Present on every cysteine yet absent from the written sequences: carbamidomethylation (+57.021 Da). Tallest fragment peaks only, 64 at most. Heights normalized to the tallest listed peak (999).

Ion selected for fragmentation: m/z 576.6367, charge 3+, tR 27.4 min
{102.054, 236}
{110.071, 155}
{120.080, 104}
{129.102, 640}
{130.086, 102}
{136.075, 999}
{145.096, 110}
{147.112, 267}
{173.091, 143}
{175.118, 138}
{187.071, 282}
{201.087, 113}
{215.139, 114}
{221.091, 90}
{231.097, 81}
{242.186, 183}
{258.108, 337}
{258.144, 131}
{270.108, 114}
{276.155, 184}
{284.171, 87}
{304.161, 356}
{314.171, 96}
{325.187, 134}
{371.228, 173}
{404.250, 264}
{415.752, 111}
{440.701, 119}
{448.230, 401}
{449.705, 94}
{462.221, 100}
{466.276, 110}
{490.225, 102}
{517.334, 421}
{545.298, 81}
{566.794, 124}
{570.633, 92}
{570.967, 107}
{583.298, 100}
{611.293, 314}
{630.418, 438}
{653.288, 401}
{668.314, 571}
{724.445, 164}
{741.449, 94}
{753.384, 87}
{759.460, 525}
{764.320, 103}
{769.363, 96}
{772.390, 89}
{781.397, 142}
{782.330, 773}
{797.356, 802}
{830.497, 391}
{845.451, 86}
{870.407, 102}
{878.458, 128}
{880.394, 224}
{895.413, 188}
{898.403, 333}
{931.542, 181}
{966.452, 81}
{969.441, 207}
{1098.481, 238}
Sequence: RQYYGETAEILKEK
Match confidence: very high
Lower-ranked matches: none
Modifications: none
Formula: C77H122N20O25
Explained intensity: 69%
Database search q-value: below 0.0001
Source protein: Triosephosphate isomerase (tpiA, A0A2M8TS90)
Taxon: Prevotella intermedia
Peak labels: 147.112 y(1), 276.155 y(2), 404.250 y(3), 517.334 y(4), 630.418 y(5), 759.460 y(6), 830.497 y(7), 415.752 y(7)^2, 931.542 y(8), 466.276 y(8)^2, 448.230 b(3), 611.293 b(4), 668.314 b(5), 797.356 b(6), 898.403 b(7), 449.705 b(7)^2, 969.441 b(8), 1098.481 b(9), 129.102 y(1)-18, 130.086 y(1)-17, 258.144 y(2)-18, 741.449 y(6)-18, 371.228 y(6)-18^2, 880.394 b(7)-18, 440.701 b(7)-18^2, 583.298 a(4), 769.363 a(6), 870.407 a(7), 570.633 precursor-18^3, 570.967 precursor-17^3, 145.096 TA-28 internal, 173.091 TA internal, 201.087 AE internal, 221.091 YG internal, 231.097 ET internal, 242.186 LK internal, 314.171 AEI internal, 102.054 immonium E, 136.075 immonium Y
Probable second peptide in the scan: ADAIEYADER (2+, m/z 576.76): 175.118 y(1), 187.071 b(2), 258.108 b(3), 304.161 y(2), 490.225 y(4), 653.288 y(5), 782.330 y(6), 895.413 y(7), 966.452 y(8)

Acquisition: The specimen is from Prevotella intermedia ATCC 25611 = DSM 20706. Sample conditions: strain: ATCC 25611; medium: brain-heart infusion and tryptic soy broth with hemin, vitamin K and cysteine; time: 24 h growth. The proteins had been digested by trypsin. Acquired on Orbitrap Fusion Lumos.